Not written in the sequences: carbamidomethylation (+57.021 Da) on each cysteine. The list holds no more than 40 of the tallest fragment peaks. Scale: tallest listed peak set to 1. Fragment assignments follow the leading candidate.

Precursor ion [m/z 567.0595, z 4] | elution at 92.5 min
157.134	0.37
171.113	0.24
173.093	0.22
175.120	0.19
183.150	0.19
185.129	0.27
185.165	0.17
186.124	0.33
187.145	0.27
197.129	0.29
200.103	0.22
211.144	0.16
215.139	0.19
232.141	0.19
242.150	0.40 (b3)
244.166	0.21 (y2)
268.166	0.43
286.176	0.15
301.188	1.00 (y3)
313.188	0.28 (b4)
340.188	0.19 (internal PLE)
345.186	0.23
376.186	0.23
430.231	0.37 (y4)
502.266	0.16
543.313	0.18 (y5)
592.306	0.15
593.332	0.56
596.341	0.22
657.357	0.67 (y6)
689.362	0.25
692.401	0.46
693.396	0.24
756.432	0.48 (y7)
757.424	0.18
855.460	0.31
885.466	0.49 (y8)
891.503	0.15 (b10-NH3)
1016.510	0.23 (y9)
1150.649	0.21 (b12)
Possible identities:
#1 AAVALEAGKPLEVMEVNLEGPK | firm
Mods: none
Molecular formula: C100H169N25O32S
Calculated mass: 2264.2086 Da
Error: +0.1 ppm
Cleavages seen: 11 of 21
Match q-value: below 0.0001
Order not shown by the fragments: A1-V3, L5-E12, P21-K22

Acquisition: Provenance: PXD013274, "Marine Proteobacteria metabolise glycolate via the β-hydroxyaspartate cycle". The biological material was derived from Paracoccus denitrificans PD1222. Experimental condition: strain: PD1222; material: cells; time: mid-exponential phase; extract: SDS lysate, tryptic peptides (SP3). Cleaved with trypsin. Measurements were performed with Q Exactive as the instrument.